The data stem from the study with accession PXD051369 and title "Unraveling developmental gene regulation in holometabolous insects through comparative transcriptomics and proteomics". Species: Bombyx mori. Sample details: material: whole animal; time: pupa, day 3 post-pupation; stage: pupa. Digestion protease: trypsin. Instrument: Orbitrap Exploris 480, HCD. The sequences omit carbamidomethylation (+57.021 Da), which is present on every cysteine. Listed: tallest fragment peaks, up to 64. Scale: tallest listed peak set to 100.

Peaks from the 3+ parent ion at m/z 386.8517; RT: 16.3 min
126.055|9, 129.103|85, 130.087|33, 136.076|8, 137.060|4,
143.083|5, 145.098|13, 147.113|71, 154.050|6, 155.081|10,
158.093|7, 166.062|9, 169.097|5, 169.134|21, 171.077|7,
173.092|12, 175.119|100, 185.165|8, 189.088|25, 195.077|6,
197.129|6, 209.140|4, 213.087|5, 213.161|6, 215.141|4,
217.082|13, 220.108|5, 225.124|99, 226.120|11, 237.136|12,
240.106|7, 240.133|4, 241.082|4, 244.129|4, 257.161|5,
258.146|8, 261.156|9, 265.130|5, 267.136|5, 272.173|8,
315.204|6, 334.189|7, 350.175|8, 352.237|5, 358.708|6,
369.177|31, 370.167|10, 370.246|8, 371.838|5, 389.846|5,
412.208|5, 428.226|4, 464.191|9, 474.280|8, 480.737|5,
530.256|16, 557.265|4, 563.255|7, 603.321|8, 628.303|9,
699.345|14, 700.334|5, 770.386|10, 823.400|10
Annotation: y1 at 147.113, y4 at 428.226, y5 at 557.265, y6 at 628.303, y7 at 699.345, y7 2+ at 350.175, y8 at 770.386, b2 at 217.082, y1-H2O at 129.103, y1-NH3 at 130.087, a2 at 189.088, int. ATA-H2O at 226.120, int. ATA at 244.129
Proposed peptide: SEATAAAEHSGK (confident)
Chemical formula: C46H75N15O20
Theoretical neutral mass: 1157.5313 Da
Explained intensity: 33%
Precursor neutral mass: 1157.533 Da